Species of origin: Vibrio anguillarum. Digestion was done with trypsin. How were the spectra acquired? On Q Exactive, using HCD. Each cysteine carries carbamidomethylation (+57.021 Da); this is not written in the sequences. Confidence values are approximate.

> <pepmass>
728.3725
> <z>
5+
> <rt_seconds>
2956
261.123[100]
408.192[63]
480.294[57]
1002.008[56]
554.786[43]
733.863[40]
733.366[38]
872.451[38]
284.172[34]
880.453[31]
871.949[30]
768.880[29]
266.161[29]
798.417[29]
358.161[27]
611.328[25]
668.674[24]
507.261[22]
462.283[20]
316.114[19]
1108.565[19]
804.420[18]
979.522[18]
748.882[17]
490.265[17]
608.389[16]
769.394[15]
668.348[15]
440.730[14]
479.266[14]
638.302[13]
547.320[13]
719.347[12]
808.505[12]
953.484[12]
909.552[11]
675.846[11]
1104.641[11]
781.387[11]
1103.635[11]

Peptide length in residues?
Length: 32 residues.

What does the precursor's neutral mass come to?
A neutral mass of 3636.826 Da follows from (m/z − 1.00728) × 5.

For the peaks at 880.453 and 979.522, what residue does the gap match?
The interval measures 99.069 and matches valine (V), residue mass 99.068.

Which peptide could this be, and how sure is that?
AKDDHTLVVELEDAVPYFVMMMGHTTVKPVHK, very strong, 99%

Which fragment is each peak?
261.123 int. PY | 266.161 y2-H2O | 284.172 y2 | 316.114 int. EDA | 358.161 int. LED | 408.192 int. PYF | 440.730 b8++ | 462.283 y4-H2O | 480.294 y4 | 490.265 b9++ | 507.261 int. VPYF | 554.786 b10++ | 608.389 y5 | 611.328 b11++ | 638.302 int. PYFVM | 668.348 y17+++ | 675.846 b12++ | 733.366 b13++ | 733.863 b13++ 13C | 748.882 y13++ | 768.880 b14++ | 781.387 b7 | 798.417 y14++ | 808.505 y7 | 871.949 y15++ | 872.451 y15++ 13C | 880.453 b8 | 909.552 y8 | 953.484 y16++ | 979.522 b9 | 1002.008 y17++ | 1103.635 y10 | 1104.641 y10 13C | 1108.565 b10